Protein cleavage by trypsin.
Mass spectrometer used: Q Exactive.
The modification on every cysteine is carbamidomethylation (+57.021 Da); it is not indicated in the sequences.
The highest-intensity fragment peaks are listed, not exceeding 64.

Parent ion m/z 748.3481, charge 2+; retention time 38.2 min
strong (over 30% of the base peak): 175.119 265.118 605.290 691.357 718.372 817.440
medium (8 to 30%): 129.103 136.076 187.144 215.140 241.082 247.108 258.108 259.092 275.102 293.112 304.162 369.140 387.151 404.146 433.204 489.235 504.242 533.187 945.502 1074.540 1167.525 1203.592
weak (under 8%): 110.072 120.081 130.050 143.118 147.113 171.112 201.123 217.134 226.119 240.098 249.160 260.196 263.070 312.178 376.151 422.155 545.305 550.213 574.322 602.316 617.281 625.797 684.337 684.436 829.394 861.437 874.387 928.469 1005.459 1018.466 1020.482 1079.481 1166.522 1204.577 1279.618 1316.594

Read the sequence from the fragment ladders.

In neutral form, the 2+ precursor at m/z 748.3481 has a mass of 1494.682 Da.

y ions in order from the C-terminus, measured from water plus a proton (19.018):
y1 175.119: +156.101 = R
y2 304.162: +129.043 = E
y3 433.204: +129.042 = E
y4 504.242: +71.038 = A
y5 605.290: +101.048 = T
y6 718.372: +113.082 = L/I
y7 817.440: +99.068 = V
y8 945.502: +128.062 = Q
y9 1074.540: +129.038 = E
y10 1203.592: +129.052 = E
Step from the final y ion to the whole peptide (MH+): 292.10 = a gap that could be E + Y

b series, reading in from the N-terminus, initial value a proton (1.007):
b2 293.112: +292.105 = a gap that could be E + Y
b3 422.155: +129.043 = E

That gives <gap 292.105>EEQVLTAEER; these steps do not settle the rest. L is written for L/I.

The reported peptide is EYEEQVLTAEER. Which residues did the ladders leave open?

- EY: calculated 292.106, observed 292.105
The peptide's calculated mass is 1494.684 Da.

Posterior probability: 99%
Assigned peaks: 175.12 is y1, 304.16 is y2, 433.20 is y3, 504.24 is y4, 605.29 is y5, 718.37 is y6, 817.44 is y7, 945.50 is y8, 1074.54 is y9, 1203.59 is y10, 293.11 is b2, 422.16 is b3, 928.47 is y8-17, 275.10 is b2-18, 404.15 is b3-18, 533.19 is b4-18, 874.39 is b7-17, 265.12 is a2, 187.14 is LT-28 internal, 215.14 is LT internal, 240.10 is EQ-18 internal, 241.08 is EE-18 internal, 258.11 is EQ internal, 259.09 is EE internal, 369.14 is EEQ-18 internal, 387.15 is EEQ internal, 550.21 is YEEQ internal, 136.08 is imm(Y)